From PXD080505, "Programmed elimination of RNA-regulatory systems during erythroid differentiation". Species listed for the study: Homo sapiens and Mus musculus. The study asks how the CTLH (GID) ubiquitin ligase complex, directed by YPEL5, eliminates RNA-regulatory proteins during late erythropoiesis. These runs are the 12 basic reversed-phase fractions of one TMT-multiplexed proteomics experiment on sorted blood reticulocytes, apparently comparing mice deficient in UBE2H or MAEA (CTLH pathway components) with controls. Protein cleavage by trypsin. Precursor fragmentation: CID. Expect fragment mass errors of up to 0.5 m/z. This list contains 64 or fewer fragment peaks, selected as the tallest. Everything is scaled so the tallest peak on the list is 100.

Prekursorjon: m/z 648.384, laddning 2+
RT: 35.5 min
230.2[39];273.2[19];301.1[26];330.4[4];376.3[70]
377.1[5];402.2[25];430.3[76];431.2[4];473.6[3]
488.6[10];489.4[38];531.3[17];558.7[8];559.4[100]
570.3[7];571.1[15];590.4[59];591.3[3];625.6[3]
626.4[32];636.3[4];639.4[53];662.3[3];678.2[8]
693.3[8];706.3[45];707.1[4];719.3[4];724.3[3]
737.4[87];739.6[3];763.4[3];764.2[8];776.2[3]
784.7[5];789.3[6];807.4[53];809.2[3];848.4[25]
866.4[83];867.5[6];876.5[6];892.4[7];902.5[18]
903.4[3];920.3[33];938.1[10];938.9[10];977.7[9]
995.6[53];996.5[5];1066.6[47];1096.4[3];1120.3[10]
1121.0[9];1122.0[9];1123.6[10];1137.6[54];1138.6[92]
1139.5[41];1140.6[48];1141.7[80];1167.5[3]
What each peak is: y1 +K[TMT6plex] 376.3 | y2 +L 489.4 | y3 +T 590.4 | y4 +F 737.4 | y5 +E 866.4 | y6 +E 995.6 | b1 +[TMT6plex]-A 301.1 | b2 +E 430.3 | b3 +E 559.4 | b4 +F 706.3 | b5 +T 807.4 | b6 +L 920.3 | y5-H2O 848.4 | b5-H2O 789.3 | b6-H2O 902.5 | a1 273.2 | a2 402.2 | a3 531.3 | a6 892.4 | parent-H2O++ 639.4 | b2 isotope 431.2 | y3 isotope 591.3 | b4 isotope 707.1 | y5 isotope 867.5 | y6 isotope 996.5
Shortlist: {"[TMT6plex]-AEEFTLK[TMT6plex]": "secure, 99%"}
Chemical formula: C54[13C]8H100N10[15N]2O17
Bond coverage: 6 of 6
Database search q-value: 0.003
From protein: Ubiquitin/ISG15-conjugating enzyme E2 L6 (Ube2l6, Q9QZU9)
Protein positions: 140-146
Species: Mus musculus
Neutral mass: 1294.753 Da